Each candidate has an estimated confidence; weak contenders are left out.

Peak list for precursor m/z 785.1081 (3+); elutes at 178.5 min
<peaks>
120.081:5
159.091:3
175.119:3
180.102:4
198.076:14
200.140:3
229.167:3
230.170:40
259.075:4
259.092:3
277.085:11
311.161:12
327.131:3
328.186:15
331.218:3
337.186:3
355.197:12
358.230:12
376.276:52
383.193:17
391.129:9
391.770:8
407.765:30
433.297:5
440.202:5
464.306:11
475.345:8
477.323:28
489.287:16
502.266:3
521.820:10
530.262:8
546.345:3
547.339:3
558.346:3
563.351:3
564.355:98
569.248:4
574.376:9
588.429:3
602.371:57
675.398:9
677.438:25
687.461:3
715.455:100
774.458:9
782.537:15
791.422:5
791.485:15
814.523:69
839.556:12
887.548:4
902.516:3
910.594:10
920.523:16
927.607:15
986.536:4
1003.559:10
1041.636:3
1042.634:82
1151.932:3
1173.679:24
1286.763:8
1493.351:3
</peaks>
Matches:
#1 (+229.16)-TGTIIVIDMLM(+15.99)ENISTK(+229.16) [99%]
Elemental formula: C97[13C]8H183N21[15N]2O32S2 | Theoretical neutral mass: 2352.3050 Da | Share of listed intensity explained: 73% | Bonds covered: 15 of 16 | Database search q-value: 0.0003 | Taxon: Homo sapiens | Measured neutral mass: 2352.302 Da
Marked peaks:
376.28  y1
477.32  y2
564.36  y3
677.44  y4
791.49  y5
920.52  y6
331.22  b1
489.29  b3
602.37  b4
715.46  b5
814.52  b6
927.61  b7
1042.63  b8
1173.68  b9
1286.76  b10
546.35  y3-H2O
774.46  y5-NH3
902.52  y6-H2O
1003.56  y7-CH4SO
574.38  a4
687.46  a5
259.08  int(M(+15.99)E-H2O)
277.09  int(M(+15.99)E)
328.19  int(VID)
391.13  int(M(+15.99)EN)
230.17  whole tag

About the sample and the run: The sample material stems from Homo sapiens. Experimental condition: material: lung tissue; clinical group: never-smoker lung adenocarcinoma without EGFR or ALK alteration; extract: tryptic peptides, high-pH reversed-phase fraction, global proteome; fraction: 14. Digestion: trypsin. The fragmentation method was HCD, and the measurements were made on Q Exactive.